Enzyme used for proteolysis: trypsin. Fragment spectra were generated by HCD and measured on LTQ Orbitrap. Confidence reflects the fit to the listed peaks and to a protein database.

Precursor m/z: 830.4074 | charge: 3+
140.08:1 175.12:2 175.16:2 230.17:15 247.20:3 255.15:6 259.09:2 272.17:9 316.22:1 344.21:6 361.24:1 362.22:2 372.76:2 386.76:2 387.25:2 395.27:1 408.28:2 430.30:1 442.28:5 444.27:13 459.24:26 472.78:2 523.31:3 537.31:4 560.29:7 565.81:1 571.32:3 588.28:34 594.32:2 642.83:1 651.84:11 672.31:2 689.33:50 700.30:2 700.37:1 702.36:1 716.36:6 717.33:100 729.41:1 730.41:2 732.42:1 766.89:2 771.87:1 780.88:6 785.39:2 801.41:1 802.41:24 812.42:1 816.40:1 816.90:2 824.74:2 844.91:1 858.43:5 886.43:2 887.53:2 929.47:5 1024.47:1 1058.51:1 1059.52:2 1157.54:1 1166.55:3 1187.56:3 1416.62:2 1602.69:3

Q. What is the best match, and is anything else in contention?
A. (tmt)-K(tmt)ANDGEGGDEEAGTEEAVPR (0.99)

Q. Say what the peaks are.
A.
m/z 175.12: y1
m/z 230.17: tag ion
m/z 255.15: y2-NH3
m/z 272.17: y2
m/z 386.76: b3++
m/z 442.28: y4
m/z 444.27: b4++
m/z 472.78: b5++
m/z 537.31: b6++
m/z 565.81: b7++
m/z 571.32: y5
m/z 594.32: b8++
m/z 642.83: b9-H2O++
m/z 651.84: b9++
m/z 700.30: y14-NH3++
m/z 700.37: y6
m/z 716.36: b10++
m/z 771.87: b11-H2O++
m/z 780.88: b11++
m/z 801.41: y7
m/z 816.40: b12++
m/z 816.90: b12++ 13C
m/z 824.74: prec-NH3+++
m/z 844.91: b13++
m/z 858.43: y8
m/z 886.43: b14-H2O++
m/z 887.53: b4
m/z 929.47: y9
m/z 1024.47: b16++
m/z 1058.51: y10
m/z 1059.52: y10 13C
m/z 1187.56: y11
m/z 1416.62: y14
m/z 1602.69: y16

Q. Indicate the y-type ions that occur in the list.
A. y1, y2, y4, y5, y6, y7, y8, y9, y10, y11, y14 and y16.

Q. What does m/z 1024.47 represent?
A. The peak at m/z 1024.47 comes from b16++, that is, the first 16 residues (KANDGEGGDEEAGTEE), charge 2+.

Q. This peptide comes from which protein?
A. Cdc42 effector protein 4 (CDC42EP4, Q9H3Q1), residues 146 to 165.

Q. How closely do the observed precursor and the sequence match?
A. The calculated m/z is 830.4101, so the error is -3.2 ppm.